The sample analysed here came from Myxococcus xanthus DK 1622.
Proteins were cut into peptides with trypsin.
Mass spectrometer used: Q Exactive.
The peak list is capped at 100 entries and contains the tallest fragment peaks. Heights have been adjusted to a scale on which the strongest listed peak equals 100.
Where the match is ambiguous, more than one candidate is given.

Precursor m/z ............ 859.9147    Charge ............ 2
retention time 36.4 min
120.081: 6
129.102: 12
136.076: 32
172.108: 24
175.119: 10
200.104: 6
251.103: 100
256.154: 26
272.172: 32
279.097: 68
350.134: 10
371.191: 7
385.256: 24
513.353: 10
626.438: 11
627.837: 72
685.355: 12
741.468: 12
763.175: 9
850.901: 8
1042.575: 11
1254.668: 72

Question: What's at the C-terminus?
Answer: R, that is, arginine.

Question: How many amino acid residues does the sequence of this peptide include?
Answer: A total of 15 residues.

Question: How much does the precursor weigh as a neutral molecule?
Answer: 1717.815 Da. Working: subtract the proton mass 1.00728 from the m/z, then multiply by 2.

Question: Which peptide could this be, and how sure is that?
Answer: DYADPDSVDDIKLPR - very strong

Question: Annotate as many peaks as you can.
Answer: 175.12: y1+ | 272.17: y2+ | 385.26: y3+ | 513.35: y4+ | 626.44: y5+ | 741.47: y6+ | 1254.67: y11+ | 627.84: y11++ | 685.36: y12++ | 279.10: b2+ | 350.13: b3+ | 251.10: a2+ | 850.90: precursor-H2O++ | 136.08: Imm-Y

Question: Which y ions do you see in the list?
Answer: y1, y2, y3, y4, y5, y6, y11 and y12.

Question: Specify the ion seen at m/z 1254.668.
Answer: Assignment for m/z 1254.668: y11+, i.e. the last 11 residues (PDSVDDIKLPR), charge 1+.